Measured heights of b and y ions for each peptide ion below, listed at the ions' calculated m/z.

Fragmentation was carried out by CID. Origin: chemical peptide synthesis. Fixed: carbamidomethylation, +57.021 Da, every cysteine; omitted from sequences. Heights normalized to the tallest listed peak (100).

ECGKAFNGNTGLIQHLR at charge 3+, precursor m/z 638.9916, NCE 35
213.135 5 y(3)++
238.102 2 b(4)++
277.164 5 y(4)++
288.203 17 y(2)
290.081 9 b(2)
333.706 17 y(5)++
347.102 3 b(3)
347.155 3 b(6)++
390.248 15 y(6)++
404.176 2 b(7)++
418.759 36 y(7)++
425.262 41 y(3)
469.283 29 y(8)++
475.197 6 b(4)
489.709 7 b(9)++
526.304 14 y(9)++
540.232 9 b(10)++
546.234 13 b(5)
553.320 100 y(4)
611.836 54 y(11)++
625.285 13 b(12)++
666.405 86 y(5)
681.827 11 b(13)++
685.370 28 y(12)++
693.302 11 b(6)
720.889 76 y(13)++
745.856 4 b(14)++
779.489 24 y(6)
784.936 10 y(14)++
813.447 46 y(15)++
814.386 57 b(15)++
836.510 51 y(7)
864.367 7 b(8)
870.928 21 b(16)++
937.558 17 y(8)
978.410 5 b(9)
1051.601 4 y(9)
1079.458 4 b(10)
1108.622 2 y(10)
1136.479 5 b(11)
1222.665 1 y(11)
1249.563 5 b(12)
1362.647 3 b(13)
1440.771 1 y(13)
1490.706 1 b(14)

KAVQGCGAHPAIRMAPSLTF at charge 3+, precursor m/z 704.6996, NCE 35
200.139 1 b(2)
214.137 1 b(4)++
267.134 10 y(2)
299.208 1 b(3)
351.174 1 b(7)++
380.218 1 y(3)
386.692 1 b(8)++
427.266 1 b(4)
455.222 19 b(9)++
467.250 1 y(4)
484.288 1 b(5)
503.748 2 b(10)++
518.286 1 y(9)++
539.267 5 b(11)++
564.303 12 y(5)
595.809 3 b(12)++
602.331 8 y(11)++
635.340 26 y(6)
644.318 33 b(6)
670.861 3 y(12)++
673.859 3 b(13)++
706.379 1 y(13)++
734.890 1 y(14)++
739.379 4 b(14)++
766.380 4 y(7)
772.377 9 b(8)
774.898 43 b(15)++
814.905 2 y(15)++
843.416 9 y(16)++
866.940 16 b(17)++
907.445 6 y(17)++
909.436 35 b(9)
922.482 2 y(8)
923.482 100 b(18)++
956.980 17 y(18)++
974.006 50 b(19)++
992.498 30 y(19)++
1006.489 1 b(10)
1035.566 3 y(9)
1077.526 1 b(11)
1106.603 2 y(10)
1190.610 1 b(12)
1203.655 16 y(11)
1340.714 1 y(12)
1468.773 1 y(14)
1548.789 1 b(15)
1685.825 1 y(16)

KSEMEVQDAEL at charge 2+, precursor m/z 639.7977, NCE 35
216.134 1 b(2)
261.145 4 y(2)
303.134 1 b(5)++
332.182 1 y(3)
345.177 1 b(3)
352.668 1 b(6)++
416.697 1 b(7)++
447.209 3 y(4)
474.211 3 b(8)++
476.217 6 b(4)
509.729 12 b(9)++
574.250 100 b(10)++
575.267 16 y(5)
605.260 13 b(5)
674.336 6 y(6)
704.328 22 b(6)
803.378 3 y(7)
832.387 16 b(7)
934.419 1 y(8)
947.414 8 b(8)
1018.451 28 b(9)
1063.461 1 y(9)
1147.494 13 b(10)
1150.493 1 y(10)

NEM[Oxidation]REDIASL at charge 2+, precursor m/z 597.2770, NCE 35
219.134 28 y(2)
244.093 2 b(2)
290.171 13 y(3)
391.128 1 b(3)
396.153 1 b(6)++
402.217 1 y(7)++
403.255 3 y(4)
452.695 7 b(7)++
488.214 25 b(8)++
518.282 5 y(5)
531.730 100 b(9)++
540.255 4 y(9)++
547.229 2 b(4)
647.325 1 y(6)
676.272 3 b(5)
791.299 9 b(6)
803.426 2 y(7)
904.383 46 b(7)
950.461 7 y(8)
975.420 68 b(8)
1062.452 3 b(9)

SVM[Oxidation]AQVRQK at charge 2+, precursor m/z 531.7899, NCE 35
187.108 9 b(2)
265.674 1 y(4)++
275.171 5 y(2)
329.703 1 y(5)++
334.143 12 b(3)
365.222 4 y(6)++
394.708 1 b(7)++
405.180 6 b(4)
431.272 43 y(3)
438.740 100 y(7)++
458.737 4 b(8)++
488.274 7 y(8)++
533.239 1 b(5)
632.307 7 b(6)
658.399 24 y(5)
729.437 43 y(6)
788.408 12 b(7)
876.472 21 y(7)
916.467 12 b(8)

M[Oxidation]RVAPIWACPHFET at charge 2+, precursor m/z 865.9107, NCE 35
249.108 1 y(2)
304.144 1 b(2)
396.177 2 y(3)
403.212 2 b(3)
431.182 1 y(7)++
435.736 2 b(7)++
471.255 1 b(8)++
474.249 9 b(4)
524.221 1 y(8)++
533.235 7 y(4)
551.270 2 b(9)++
571.302 1 b(5)
630.288 31 y(5)
668.326 30 b(11)++
684.386 10 b(6)
714.342 1 y(12)++
741.860 45 b(12)++
790.319 10 y(6)
792.393 14 y(13)++
806.382 100 b(13)++
870.465 2 b(7)
941.503 20 b(8)
1047.435 12 y(8)
1101.533 35 b(9)
1160.519 1 y(9)
1198.586 2 b(10)
1257.572 11 y(10)
1328.609 1 y(11)
1335.645 4 b(11)
1427.678 2 y(12)
1482.713 1 b(12)
1611.756 1 b(13)

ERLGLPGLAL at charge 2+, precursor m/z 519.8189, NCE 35
203.139 6 y(2)
285.174 1 b(5)++
286.151 1 b(2)
316.223 1 y(3)
333.700 1 b(6)++
362.211 1 b(7)++
373.245 1 y(4)
399.235 1 b(3)
418.753 8 b(8)++
454.272 100 b(9)++
456.257 1 b(4)
470.297 25 y(5)
569.341 20 b(5)
583.381 1 y(6)
640.403 1 y(7)
666.393 1 b(6)
723.415 1 b(7)
753.487 1 y(8)
836.499 14 b(8)
907.536 5 b(9)
909.588 1 y(9)

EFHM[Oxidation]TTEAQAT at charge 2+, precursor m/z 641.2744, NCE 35
191.103 2 y(2)
277.118 1 b(2)
319.161 3 y(3)
382.158 1 b(6)++
390.198 3 y(4)
414.177 1 b(3)
446.679 1 b(7)++
482.197 5 b(8)++
503.219 1 y(9)++
519.241 2 y(5)
546.227 32 b(9)++
561.213 1 b(4)
576.753 1 y(10)++
581.745 100 b(10)++
620.289 2 y(6)
662.260 2 b(5)
721.336 1 y(7)
763.308 4 b(6)
868.372 1 y(8)
892.351 10 b(7)
963.388 10 b(8)
1005.431 1 y(9)
1091.446 15 b(9)
1162.483 1 b(10)

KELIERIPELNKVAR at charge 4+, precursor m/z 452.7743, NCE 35
173.116 2 y(3)++
175.119 3 y(1)
186.118 1 b(3)++
237.163 3 y(4)++
246.156 10 y(2)
257.157 1 b(6)+++
258.145 1 b(2)
277.168 2 y(7)+++
294.185 5 y(5)++
307.181 1 b(5)++
309.519 1 y(8)+++
327.203 1 b(8)+++
345.224 27 y(3)
347.213 1 y(9)+++
350.727 31 y(6)++
370.217 1 b(9)+++
371.229 1 b(3)
385.232 2 b(6)++
399.247 10 y(10)+++
407.912 1 b(10)+++
415.248 1 y(7)++
441.774 1 b(7)++
442.261 3 y(11)+++
445.926 1 b(11)+++
463.775 7 y(8)++
473.319 8 y(4)
479.956 7 y(12)+++
484.313 1 b(4)
488.624 1 b(12)+++
490.300 1 b(8)++
517.651 55 y(13)+++
520.317 3 y(9)++
521.647 3 b(13)+++
554.822 92 b(9)++
560.665 100 y(14)+++
587.362 5 y(5)
598.367 3 y(10)++
611.364 5 b(10)++
613.356 1 b(5)
662.888 6 y(11)++
668.385 7 b(11)++
700.446 1 y(6)
719.430 9 y(12)++
732.433 3 b(12)++
769.457 1 b(6)
775.972 1 y(13)++
781.967 1 b(13)++
829.489 1 y(7)
840.494 1 y(14)++
882.541 1 b(7)
926.542 1 y(8)
1108.636 1 b(9)
1335.763 1 b(11)

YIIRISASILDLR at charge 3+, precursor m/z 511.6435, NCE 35
175.119 2 y(1)
202.119 1 y(3)++
258.661 2 y(4)++
273.674 1 b(4)++
277.155 11 b(2)
288.203 40 y(2)
315.203 4 y(5)++
330.216 1 b(5)++
358.719 3 y(6)++
373.732 4 b(6)++
390.239 1 b(3)
394.237 1 y(7)++
403.230 26 y(3)
409.250 5 b(7)++
437.753 2 y(8)++
452.766 8 b(8)++
494.295 6 y(9)++
516.314 30 y(4)
546.340 2 b(4)
565.850 15 b(10)++
572.346 4 y(10)++
623.364 13 b(11)++
628.888 100 y(11)++
629.398 100 y(5)
659.424 3 b(5)
679.906 1 b(12)++
685.430 4 y(12)++
716.430 7 y(6)
746.456 3 b(6)
787.467 3 y(7)
817.493 7 b(7)
874.499 1 y(8)
904.525 12 b(8)
987.583 1 y(9)
1017.609 7 b(9)

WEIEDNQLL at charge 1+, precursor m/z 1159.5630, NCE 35
373.245 1 y(3)
429.213 4 b(3)
487.287 7 y(4)
558.256 6 b(4)
602.314 3 y(5)
673.283 12 b(5)
731.357 6 y(6)
787.326 10 b(6)
844.441 21 y(7)
915.384 56 b(7)
1028.468 100 b(8)

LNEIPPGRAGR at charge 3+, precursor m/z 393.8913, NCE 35
152.092 1 y(3)++
175.119 2 y(1)
228.134 14 b(2)
230.143 1 y(4)++
232.140 1 y(2)
303.178 1 y(3)
307.180 3 y(6)++
355.706 100 y(7)++
357.177 10 b(3)
412.248 28 y(8)++
439.248 1 b(8)++
459.279 2 y(4)
470.261 7 b(4)
474.767 1 b(9)++
476.770 77 y(9)++
503.277 1 b(10)++
516.300 2 y(5)
533.791 30 y(10)++
567.314 1 b(5)
613.353 1 y(6)
664.366 1 b(6)
710.406 1 y(7)
721.388 1 b(7)
823.490 1 y(8)
877.489 1 b(8)